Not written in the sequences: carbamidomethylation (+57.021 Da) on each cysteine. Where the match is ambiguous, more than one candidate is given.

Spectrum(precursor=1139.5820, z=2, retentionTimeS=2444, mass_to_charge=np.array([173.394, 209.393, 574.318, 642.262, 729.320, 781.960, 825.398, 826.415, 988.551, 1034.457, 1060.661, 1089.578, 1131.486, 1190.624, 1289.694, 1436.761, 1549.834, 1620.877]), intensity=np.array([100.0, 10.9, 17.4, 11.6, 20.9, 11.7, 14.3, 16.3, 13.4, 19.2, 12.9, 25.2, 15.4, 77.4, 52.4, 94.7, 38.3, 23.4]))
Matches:
* ASAADQNALFVTTTELAEINAK (confidence 90%)
Calculated monoisotopic mass: 2277.1489 Da
Error: +0.3 ppm
Cleavages seen: 7 of 21
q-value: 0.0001
Protein: Helix-turn-helix domain protein (FEAC_27780, A0A0D8FQS2)
Residues: 138-159
Species: Ferrimicrobium acidiphilum
Neutral mass: 2277.149 Da
Residues whose order the peaks leave open: A1-N7, T13-A17, E18-K22
Interpreted peaks:
- y13+, 1436.761
- y11+, 1190.624
- y12+, 1289.694
- y14+, 1549.834
- y10+, 1089.578
- y15+, 1620.877
- b8+, 729.320
- y5+, 574.318

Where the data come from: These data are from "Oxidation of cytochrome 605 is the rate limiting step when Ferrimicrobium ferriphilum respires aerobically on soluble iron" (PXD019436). Organism(s): Ferrimicrobium acidiphilum DSM 19497. Sample conditions: run type: fraction series; strain: DSM 19497; material: cells; fraction: basic reverse phase fraction 09. Protease for the digest: trypsin. Measured on Orbitrap Fusion (HCD).